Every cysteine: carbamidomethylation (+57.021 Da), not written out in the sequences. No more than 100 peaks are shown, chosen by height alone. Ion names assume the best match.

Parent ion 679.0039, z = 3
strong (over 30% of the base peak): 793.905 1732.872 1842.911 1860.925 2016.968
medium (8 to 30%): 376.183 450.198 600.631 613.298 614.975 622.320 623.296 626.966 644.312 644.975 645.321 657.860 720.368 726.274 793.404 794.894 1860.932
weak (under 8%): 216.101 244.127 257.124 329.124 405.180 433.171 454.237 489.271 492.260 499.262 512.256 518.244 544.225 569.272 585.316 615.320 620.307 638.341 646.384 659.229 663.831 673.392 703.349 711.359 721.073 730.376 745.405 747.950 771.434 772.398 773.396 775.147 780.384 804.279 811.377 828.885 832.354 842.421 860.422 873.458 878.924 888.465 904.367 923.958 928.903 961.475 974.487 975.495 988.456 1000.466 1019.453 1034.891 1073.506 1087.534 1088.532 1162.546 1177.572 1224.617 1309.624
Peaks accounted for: y3 +DNK = 376.183 | y4 +L = 489.271 | y6 +PW = 772.398 | y7 +T = 873.458 | y8 +D = 988.456 | y9 +V = 1087.534 | y10 +H = 1224.617 | y13^2+ +FIT = 793.404 | y14 +F = 1732.872 | y15 +Q = 1860.925 | y16^2+ +S = 974.487 | b4 = 450.198 | b10 = 1162.546 | y2-17 = 244.127 | y12-17^2+ = 711.359 | y15-18 = 1842.911 | b4-17 = 433.171 | b11-18^2+ = 623.296 | b15-18^2+ = 878.924 | y13^2+ 13C = 793.905
Candidates, best first:
1) SSQFFITHVDTPWLDNK (99%)
PTMs: none
Molecular formula: C94H135N23O28
Precursor error: +2.5 ppm
Share of listed intensity explained: 44%
Bond coverage: 11 of 16
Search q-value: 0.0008
Precursor neutral mass: 2033.990 Da

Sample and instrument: The sample was prepared from Flavobacterium johnsoniae. The sample: medium: CYE medium. Enzyme used for proteolysis: trypsin. Instrument: timsTOF Pro.